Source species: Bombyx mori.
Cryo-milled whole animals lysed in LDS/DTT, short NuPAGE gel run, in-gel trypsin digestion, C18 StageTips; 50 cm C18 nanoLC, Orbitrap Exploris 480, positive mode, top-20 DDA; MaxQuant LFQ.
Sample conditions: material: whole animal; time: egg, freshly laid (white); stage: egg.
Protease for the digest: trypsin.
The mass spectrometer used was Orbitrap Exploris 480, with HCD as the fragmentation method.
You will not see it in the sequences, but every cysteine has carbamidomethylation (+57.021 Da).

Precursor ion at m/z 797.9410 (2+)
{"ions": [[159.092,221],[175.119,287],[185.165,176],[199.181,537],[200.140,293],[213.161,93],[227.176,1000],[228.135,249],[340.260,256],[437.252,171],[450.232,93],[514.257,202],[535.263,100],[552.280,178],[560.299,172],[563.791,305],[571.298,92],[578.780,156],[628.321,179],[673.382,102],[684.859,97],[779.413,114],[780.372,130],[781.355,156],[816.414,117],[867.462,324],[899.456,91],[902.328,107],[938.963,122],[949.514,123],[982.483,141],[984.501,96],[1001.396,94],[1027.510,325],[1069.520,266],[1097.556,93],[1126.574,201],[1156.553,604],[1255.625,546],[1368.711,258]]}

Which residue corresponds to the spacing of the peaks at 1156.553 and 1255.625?
Peak-to-peak difference 99.072; matches valine (V), residue mass 99.068.

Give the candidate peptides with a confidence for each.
{"ILIVSSDGHLAQWR": "very strong, 99%"}

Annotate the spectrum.
227.176 -> b2; 1156.553 -> y10; 1255.625 -> y11; 199.181 -> a2; 867.462 -> y7; 175.119 -> y1; 1069.520 -> y9; 1368.711 -> y12; 340.260 -> b3; 159.092 -> immonium W; 628.321 -> y11^2+; 185.165 -> internal-IV-28; 560.299 -> y4; 578.780 -> y10^2+; 982.483 -> y8; 673.382 -> y5; 535.263 -> y9^2+; 684.859 -> y12^2+; 213.161 -> internal-IV

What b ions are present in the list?
b2 and b3.

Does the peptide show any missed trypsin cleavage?
No site was missed.

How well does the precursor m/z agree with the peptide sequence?
By calculation the m/z is 797.9386, which means an error of +3.0 ppm.